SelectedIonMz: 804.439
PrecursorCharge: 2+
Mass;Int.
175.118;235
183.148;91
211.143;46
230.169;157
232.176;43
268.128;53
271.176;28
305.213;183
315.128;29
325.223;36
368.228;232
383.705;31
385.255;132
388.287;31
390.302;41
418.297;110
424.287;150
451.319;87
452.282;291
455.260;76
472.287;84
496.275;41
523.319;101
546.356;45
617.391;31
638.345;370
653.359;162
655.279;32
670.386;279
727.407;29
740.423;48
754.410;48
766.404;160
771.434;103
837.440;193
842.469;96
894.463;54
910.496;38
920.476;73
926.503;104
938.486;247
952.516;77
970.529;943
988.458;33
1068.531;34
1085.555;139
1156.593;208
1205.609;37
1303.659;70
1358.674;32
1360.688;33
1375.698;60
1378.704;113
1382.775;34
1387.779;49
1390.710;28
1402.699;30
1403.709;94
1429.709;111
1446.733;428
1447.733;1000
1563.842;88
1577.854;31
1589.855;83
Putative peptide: (tmtpro)-FADQATPTSPIR 99%
Calculated mass: 1606.8640 Da
Intensity explained: 60%
Backbone bonds with an ion: 9 of 11
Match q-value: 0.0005
From protein: Filamin-A (Flna, Q8BTM8)
Marked peaks:
mz,ion
175.118,y1
183.148,int(PI-CO)
211.143,int(PI)
271.176,y2-NH3
305.213,intact tag
315.128,int(ADQ)
368.228,y3-NH3
385.255,y3
424.287,a1
452.282,b1
455.260,y4-NH3
472.287,y4
496.275,int(PTSPI)
523.319,b2
638.345,b3
653.359,y6-NH3
670.386,y6
754.410,y7-NH3
766.404,b4
771.434,y7
837.440,b5
842.469,y8
910.496,a6
920.476,b6-H2O
938.486,b6
952.516,y9-H2O
970.529,y9
1068.531,y10-NH3
1085.555,y10
1156.593,y11
1205.609,b9-H2O

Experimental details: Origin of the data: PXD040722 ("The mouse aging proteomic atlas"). In terms of species, the sample is from Mus musculus. Proteins were digested with trypsin. The mass spectrometer was Orbitrap Fusion Lumos.